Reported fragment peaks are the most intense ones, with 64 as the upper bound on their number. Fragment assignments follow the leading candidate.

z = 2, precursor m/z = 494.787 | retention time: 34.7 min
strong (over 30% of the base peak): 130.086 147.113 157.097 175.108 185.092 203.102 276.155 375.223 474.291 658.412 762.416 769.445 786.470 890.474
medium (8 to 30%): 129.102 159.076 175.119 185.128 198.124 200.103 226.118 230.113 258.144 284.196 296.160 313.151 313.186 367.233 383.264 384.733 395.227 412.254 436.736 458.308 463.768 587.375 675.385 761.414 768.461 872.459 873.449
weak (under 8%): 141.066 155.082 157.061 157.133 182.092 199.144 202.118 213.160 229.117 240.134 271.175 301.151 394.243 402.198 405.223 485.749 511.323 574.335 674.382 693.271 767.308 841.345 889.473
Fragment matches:
147.113  y1
276.155  y2
375.223  y3
474.291  y4
587.375  y5
658.412  y6
786.470  y7
203.102  b2
402.198  b4
129.102  y1-H2O
130.086  y1-NH3
258.144  y2-H2O
768.461  y7-H2O
769.445  y7-NH3
384.733  y7-H2O 2+
185.092  b2-H2O
313.151  b3-H2O
175.108  a2
157.133  int. AI-CO
185.128  int. AI
199.144  int. VV
200.103  int. QA
202.118  int. TQ-CO
213.160  int. IV
229.117  int. VE
230.113  int. TQ
284.196  int. AIV
301.151  int. TQA
313.186  int. QAI
383.264  int. AIVV
412.254  int. QAIV
Likeliest peptide: TTQAIVVEK 0.99
Calculated mass: 987.5601 Da | Explained intensity: 63% | Peptide ends: one end was not made by the enzyme

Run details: The sample material stems from Marchantia polymorpha. Protease: trypsin. Setup: Orbitrap Exploris 480, HCD.